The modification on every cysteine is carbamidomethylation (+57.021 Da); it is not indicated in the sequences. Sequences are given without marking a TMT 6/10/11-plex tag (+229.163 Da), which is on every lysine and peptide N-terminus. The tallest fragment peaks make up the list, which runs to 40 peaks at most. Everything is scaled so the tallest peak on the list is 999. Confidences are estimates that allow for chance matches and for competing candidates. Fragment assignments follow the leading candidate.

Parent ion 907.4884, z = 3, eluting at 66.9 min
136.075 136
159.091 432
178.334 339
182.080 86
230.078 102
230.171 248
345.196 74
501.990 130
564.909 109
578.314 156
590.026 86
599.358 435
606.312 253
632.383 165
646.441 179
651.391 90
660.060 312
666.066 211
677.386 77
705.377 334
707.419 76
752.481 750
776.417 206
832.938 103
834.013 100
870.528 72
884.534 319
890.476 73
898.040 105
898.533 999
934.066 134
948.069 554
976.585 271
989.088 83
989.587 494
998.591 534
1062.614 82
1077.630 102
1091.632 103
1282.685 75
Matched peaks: y1 +Y 182.08, b4(2+) 564.91, b5(2+) +Y 646.44, b7(2+) +PD 752.48, b8(2+) +Y 834.01, b9(2+) +E 898.53, b10(2+) +V 948.07, b11(2+) +T 998.59, b12(2+) +W 1091.63, b11-H2O(2+) 989.59, internal-ND 230.08, immonium Y 136.08, immonium W 159.09, tag ion 230.17
Candidate peptides:
- IKAKYPDYEVTWANDGY: 0.99
Modified residues: only the fixed ones; Error: -1.2 ppm; Matched intensity: 53%; Cleavages seen: 9 of 16; Taxon: Homo sapiens; Neutral mass: 2719.443 Da

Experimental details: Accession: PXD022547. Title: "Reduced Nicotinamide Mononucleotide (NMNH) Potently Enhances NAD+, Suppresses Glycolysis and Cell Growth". Species: Homo sapiens. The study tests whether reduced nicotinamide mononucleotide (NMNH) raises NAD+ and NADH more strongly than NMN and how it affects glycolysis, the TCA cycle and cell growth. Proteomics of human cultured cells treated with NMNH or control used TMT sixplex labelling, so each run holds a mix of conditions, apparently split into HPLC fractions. Sample details: material: cultured cells. Proteolytic enzyme: trypsin. Mass spectrometer: Orbitrap Fusion Lumos. Fragmentation method: HCD.